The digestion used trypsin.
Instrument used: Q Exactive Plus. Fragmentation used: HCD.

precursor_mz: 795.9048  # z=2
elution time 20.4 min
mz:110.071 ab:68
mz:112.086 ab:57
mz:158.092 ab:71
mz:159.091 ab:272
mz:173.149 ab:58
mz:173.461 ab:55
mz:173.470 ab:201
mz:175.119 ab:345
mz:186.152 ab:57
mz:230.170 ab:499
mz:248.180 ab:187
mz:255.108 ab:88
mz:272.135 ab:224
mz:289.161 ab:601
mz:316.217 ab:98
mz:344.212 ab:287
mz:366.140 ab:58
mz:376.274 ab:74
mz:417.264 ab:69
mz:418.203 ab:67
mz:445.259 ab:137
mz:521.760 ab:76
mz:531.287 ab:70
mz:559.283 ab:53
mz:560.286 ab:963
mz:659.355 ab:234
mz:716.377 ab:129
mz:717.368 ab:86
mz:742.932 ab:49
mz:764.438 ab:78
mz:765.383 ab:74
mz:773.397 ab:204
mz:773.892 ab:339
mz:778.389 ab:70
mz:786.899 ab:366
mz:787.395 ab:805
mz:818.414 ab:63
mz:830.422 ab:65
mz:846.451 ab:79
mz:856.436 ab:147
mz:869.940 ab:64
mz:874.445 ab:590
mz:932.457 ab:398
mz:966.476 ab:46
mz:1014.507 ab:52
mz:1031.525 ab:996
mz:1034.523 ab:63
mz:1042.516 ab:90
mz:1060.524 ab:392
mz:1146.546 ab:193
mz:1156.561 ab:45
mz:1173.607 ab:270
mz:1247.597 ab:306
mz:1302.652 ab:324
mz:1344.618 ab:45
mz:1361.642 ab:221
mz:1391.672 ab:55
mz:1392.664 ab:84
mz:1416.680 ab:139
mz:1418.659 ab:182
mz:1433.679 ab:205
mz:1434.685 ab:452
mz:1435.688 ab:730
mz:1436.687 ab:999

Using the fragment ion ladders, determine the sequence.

The neutral mass calculated from the precursor m/z 795.9048 and charge 2+ is 1589.795 Da.

The y ions, taken from the C-terminus, build up from water plus a proton (19.018):
y1 175.119: +156.101 = R
y2 289.161: +114.042 = N
y3 418.203: +129.042 = E
y4 531.287: +113.084 = L/I
y5 717.368: +186.081 = W
y6 818.414: +101.046 = T
y(n) 932.457: +114.043 = a gap consistent with N, or G + G
y(n) 1031.525: +99.068 = V
y(n) 1146.546: +115.021 = D
y(n) 1247.597: +101.051 = T
Spacing between the final y ion and MH+: 343.21 = N with the terminal +229.16

b ions read from the N-terminal end; the starting point is a proton (1.007):
b1 344.212: +343.205 = N with the terminal +229.16
b2 445.259: +101.047 = T
b3 560.286: +115.027 = D
b4 659.355: +99.069 = V
b5 716.377: +57.022 = G
b6 773.397: +57.020 = G
b7 874.445: +101.048 = T
b8 1060.524: +186.079 = W
b9 1173.607: +113.083 = L/I
b10 1302.652: +129.045 = E
b11 1416.680: +114.028 = N
The last b ion falls 156.11 short of MH+ minus water, which corresponds to R

We match the spectrum to (tmt)-NTDVGGTWLENR, calculated mass 1589.800 Da. Telling L from I takes more than these masses.

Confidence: near certain
Assigned peaks: immonium R-NH3 (112.09); y1-NH3+ (158.09); immonium W (159.09); y1+ (175.12); whole tag (230.17); y2-NH3+ (272.14); y2+ (289.16); a1+ (316.22); b1+ (344.21); a2+ (417.26); y3+ (418.20); b2+ (445.26); y4+ (531.29); b3+ (560.29); b4+ (659.36); b5+ (716.38); y5+ (717.37); b6+ (773.40); prec-H2O++ (786.90); prec-NH3++ (787.40); y6+ (818.41); a7+ (846.45); b7-H2O+ (856.44); b7+ (874.45); y8+ (932.46); y9-NH3+ (1014.51); y9+ (1031.53); b8-H2O+ (1042.52); b8+ (1060.52); y10+ (1146.55); b9+ (1173.61); y11+ (1247.60); b10+ (1302.65); b11+ (1416.68)